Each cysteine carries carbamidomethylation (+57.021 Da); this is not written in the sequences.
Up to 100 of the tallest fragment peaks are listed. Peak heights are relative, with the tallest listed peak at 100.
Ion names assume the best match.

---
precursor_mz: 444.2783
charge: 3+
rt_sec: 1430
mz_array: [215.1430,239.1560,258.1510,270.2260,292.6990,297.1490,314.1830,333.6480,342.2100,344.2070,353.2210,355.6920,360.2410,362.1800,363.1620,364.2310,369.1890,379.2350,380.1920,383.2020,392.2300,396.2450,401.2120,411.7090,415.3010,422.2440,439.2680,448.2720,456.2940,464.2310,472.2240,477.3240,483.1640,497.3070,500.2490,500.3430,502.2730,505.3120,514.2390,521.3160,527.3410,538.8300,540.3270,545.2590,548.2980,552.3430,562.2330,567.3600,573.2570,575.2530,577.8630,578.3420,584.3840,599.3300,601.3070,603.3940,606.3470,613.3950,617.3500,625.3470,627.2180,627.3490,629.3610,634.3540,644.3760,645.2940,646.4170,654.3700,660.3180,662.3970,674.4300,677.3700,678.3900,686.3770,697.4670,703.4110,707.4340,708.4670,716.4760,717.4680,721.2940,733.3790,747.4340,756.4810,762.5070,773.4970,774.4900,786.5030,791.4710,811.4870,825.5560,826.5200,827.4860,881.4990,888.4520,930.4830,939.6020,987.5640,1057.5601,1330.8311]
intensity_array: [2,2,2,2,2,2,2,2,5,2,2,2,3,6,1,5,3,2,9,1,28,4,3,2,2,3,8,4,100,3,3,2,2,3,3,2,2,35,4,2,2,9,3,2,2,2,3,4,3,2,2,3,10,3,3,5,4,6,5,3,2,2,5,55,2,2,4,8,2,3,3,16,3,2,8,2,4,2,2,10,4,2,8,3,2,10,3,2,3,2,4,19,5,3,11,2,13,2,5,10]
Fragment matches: 456.2940 (y4), 584.3840 (y5), 292.6990 (y5^2), 697.4670 (y6), 826.5200 (y7), 939.6020 (y8), 538.8300 (y9^2), 392.2300 (b3), 505.3120 (b4), 634.3540 (b5), 747.4340 (b6), 342.2100 (y3-NH3), 439.2680 (y4-NH3), 567.3600 (y5-NH3), 364.2310 (a3), 362.1800 (int. HLE-H2O), 380.1920 (int. HLE)
Best match: (fo)-LIHLEIKPAIR (0.85)
Elemental formula: C62H107N17O15
Monoisotopic mass: 1329.8133 Da
Explained intensity: 54%
Cleavages seen: 6 of 10
Source protein: Dual specificity mitogen-activated protein kinase kinase 1 (Map2k1, P31938)
Organism: Mus musculus

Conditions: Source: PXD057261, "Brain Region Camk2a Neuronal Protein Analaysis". The sample material stems from Mus musculus. Recorded for this sample: extract: BONCAT-labelled protein enrichment (DBCO beads). Protease for the digest: trypsin. Measured on timsTOF Pro.